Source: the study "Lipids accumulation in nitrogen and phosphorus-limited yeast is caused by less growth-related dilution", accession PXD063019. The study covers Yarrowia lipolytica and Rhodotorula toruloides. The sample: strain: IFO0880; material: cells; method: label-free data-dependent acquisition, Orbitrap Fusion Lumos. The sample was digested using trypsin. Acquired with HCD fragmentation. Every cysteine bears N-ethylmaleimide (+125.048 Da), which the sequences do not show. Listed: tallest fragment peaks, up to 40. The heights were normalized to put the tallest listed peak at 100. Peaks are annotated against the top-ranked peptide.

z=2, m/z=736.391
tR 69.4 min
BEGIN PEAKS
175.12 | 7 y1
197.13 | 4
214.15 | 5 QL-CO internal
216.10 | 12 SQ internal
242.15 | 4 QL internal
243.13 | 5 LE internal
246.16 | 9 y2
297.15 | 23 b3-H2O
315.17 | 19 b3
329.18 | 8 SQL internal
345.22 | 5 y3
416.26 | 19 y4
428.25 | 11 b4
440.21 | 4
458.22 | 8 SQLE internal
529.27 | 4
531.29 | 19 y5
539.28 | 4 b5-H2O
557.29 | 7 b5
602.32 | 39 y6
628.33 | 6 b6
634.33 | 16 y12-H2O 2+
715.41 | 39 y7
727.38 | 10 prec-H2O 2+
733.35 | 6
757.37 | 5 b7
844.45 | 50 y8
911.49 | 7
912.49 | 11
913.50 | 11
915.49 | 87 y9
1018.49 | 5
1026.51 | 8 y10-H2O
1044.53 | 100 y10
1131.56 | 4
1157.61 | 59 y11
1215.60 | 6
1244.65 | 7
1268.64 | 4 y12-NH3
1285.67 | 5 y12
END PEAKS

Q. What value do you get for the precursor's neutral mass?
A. 1470.767 Da, obtained as 2 × (m/z − 1.00728).

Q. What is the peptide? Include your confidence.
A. VSQLEAELADAVAR - 0.99

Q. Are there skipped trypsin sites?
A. The peptide contains none.

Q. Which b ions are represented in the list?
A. b3, b4, b5, b6 and b7.

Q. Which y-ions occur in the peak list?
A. y1, y2, y3, y4, y5, y6, y7, y8, y9, y10, y11 and y12.

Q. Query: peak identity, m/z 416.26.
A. The peak at m/z 416.26 is y4: the last 4 residues (AVAR), charge 1+.